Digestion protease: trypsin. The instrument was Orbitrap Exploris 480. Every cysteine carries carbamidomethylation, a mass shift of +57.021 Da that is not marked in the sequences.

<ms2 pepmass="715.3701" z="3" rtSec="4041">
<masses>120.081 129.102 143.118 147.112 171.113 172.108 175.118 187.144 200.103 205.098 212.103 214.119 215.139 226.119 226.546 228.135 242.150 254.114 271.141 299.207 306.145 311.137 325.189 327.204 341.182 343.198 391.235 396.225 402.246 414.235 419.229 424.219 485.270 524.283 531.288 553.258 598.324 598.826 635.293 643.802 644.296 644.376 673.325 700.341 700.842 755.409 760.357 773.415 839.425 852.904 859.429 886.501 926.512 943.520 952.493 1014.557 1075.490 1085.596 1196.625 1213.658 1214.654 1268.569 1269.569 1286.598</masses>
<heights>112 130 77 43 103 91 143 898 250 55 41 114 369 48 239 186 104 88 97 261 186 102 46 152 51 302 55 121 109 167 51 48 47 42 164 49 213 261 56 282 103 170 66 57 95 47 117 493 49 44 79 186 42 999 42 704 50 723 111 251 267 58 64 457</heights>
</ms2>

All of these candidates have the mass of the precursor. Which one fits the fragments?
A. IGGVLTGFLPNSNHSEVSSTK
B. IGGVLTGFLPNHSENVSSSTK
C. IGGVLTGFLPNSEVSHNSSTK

C fits best.

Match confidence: firm
Peak identities:
  147.112 y1
  673.325 y6
  760.357 y7
  859.429 y8
  1075.490 y10
  1286.598 y12
  643.802 y12 2+
  700.341 y13 2+
  852.904 y16 2+
  171.113 b2
  228.135 b3
  327.204 b4
  129.102 y1-H2O
  1268.569 y12-H2O
  1269.569 y12-NH3
  635.293 y12-NH3 2+
  143.118 a2
  299.207 a4
  120.081 immonium F
  700.842 y13 2+ isotope
Apparently also in the isolation window: TLQAAGLEIENIR [z=2] - y1 175.118, b2 215.139, b3 343.198, y3 402.246, b4 414.235, b5 485.270, y4 531.288, y5 644.376, y6 773.415, y7 886.501, y8 943.520, y9 1014.557, y10 1085.596, y11 1213.658